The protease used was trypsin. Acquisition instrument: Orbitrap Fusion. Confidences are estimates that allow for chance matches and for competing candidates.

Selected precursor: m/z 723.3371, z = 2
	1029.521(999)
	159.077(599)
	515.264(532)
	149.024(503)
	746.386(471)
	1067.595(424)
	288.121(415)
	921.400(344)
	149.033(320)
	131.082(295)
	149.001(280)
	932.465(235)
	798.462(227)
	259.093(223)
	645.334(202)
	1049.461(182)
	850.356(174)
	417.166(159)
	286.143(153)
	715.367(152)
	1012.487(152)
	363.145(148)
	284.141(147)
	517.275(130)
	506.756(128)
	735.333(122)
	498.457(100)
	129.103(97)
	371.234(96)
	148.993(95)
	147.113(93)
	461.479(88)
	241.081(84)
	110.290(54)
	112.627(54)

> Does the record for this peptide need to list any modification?
No, none.

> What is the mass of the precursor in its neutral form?
1444.660 Da = 2 × (m/z − 1.00728).

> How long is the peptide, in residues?
12 residues in total.

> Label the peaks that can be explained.
147.11,y1+ +K
517.28,y4+ +NQQ
645.33,y5+ +Q
746.39,y6+ +T
932.47,y7+ +W
1029.52,y8+ +P
515.26,y8++
159.08,b2+ +SA
288.12,b3+ +E
417.17,b4+ +E
129.10,y1-H2O+
1012.49,y8-NH3+
506.76,y8-NH3++
131.08,a2+
241.08,internal EE-H2O
259.09,internal EE
284.14,internal PW

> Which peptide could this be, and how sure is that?
SAEEPWTQNQQK
Conf.: firm
Alternative assignments: none